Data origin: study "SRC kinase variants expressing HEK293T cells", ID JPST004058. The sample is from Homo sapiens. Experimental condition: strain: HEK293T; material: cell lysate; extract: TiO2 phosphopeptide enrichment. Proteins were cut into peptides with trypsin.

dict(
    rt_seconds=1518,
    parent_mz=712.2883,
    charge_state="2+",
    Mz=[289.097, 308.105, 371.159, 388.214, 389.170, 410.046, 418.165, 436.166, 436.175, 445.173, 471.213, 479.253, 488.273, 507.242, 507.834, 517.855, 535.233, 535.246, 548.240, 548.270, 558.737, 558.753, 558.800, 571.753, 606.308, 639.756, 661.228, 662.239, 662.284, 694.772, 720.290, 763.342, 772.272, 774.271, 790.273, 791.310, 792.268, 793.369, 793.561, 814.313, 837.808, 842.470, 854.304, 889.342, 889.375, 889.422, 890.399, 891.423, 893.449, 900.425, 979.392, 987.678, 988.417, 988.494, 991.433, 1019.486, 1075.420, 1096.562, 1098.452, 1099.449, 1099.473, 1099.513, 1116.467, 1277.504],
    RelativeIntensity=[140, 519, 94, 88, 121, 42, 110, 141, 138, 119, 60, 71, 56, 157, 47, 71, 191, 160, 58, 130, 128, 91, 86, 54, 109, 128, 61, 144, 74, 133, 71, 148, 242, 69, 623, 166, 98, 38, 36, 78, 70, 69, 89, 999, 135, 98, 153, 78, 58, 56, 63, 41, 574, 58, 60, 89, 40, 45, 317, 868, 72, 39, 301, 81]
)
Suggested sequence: FC(cam)QVVEDY(ph)AGR
Certainty: 0.99
Other contenders: none found
Mods: carbamidomethylation on C2 and phosphorylation on Y8; Chemical formula: C58H87N16O22PS; Calculated monoisotopic mass: 1422.5639 Da; Mass error: -1.3 ppm; Intensity explained: 54%; Bonds covered: 5 of 10; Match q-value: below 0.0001; From protein: Zinc finger protein 654 (ZNF654, Q8IZM8); Protein positions: 60-70; Protein's organism: Homo sapiens
Fragment annotation:
y5 661.228
y6 790.273
y7 889.342
y7^2 445.173
y8 988.417
y9 1116.467
y9^2 558.737
b2 308.105
b3 436.166
b4 535.233
b6 763.342
y9-H2O 1098.452
y9-NH3 1099.449
internal C(cam)Q 289.097